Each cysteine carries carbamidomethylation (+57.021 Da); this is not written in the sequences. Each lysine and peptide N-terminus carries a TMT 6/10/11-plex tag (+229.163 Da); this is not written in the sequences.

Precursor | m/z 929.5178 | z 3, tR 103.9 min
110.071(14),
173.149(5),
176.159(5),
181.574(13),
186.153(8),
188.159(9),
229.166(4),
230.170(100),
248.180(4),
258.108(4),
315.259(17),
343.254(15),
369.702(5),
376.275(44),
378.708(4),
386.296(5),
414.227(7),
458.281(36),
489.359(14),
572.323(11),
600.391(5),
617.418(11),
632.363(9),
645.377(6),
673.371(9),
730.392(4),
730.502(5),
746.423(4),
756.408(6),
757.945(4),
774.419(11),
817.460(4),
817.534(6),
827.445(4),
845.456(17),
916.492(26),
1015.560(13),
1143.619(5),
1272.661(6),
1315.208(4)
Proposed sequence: LDNTTAAVQELGRENQSLQIK (prob. 99%)
Molecular formula: C113[13C]8H206N32[15N]2O40; Bonds covered: 15 of 20; Observed mass: 2785.532 Da; Residues the ladder does not order: L11-Q16
Peak assignments: 230.170 [cleaved tag], 258.108 [int. QE], 315.259 [a(1)+], 343.254 [b(1)+], 376.275 [y(1)+], 458.281 [b(2)+], 489.359 [y(2)+], 572.323 [b(3)+], 600.391 [y(3)-NH3+], 617.418 [y(3)+], 645.377 [a(4)+], 673.371 [b(4)+], 730.502 [y(4)+], 746.423 [a(5)+], 756.408 [b(5)-H2O+], 757.945 [y(11)++], 774.419 [b(5)+], 817.460 [a(6)+], 817.534 [y(5)+], 827.445 [b(6)-H2O+], 845.456 [b(6)+], 916.492 [b(7)+], 1015.560 [b(8)+], 1143.619 [b(9)+], 1272.661 [b(10)+]

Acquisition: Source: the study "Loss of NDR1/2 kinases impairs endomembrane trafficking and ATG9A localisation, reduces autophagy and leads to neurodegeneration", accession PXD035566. Sample species: Mus musculus. Sample details: strain: C57BL/6J background; material: hippocampus; time: postnatal day 20; extract: total proteome (phospho-enrichment flow-through), high-pH reversed-phase fraction; tmt mix: 5 control and 5 Ndr1/2 double knockout hippocampi; fraction: high-pH fraction 4. For digestion, trypsin was used. Instrument and fragmentation method: Orbitrap Eclipse, HCD.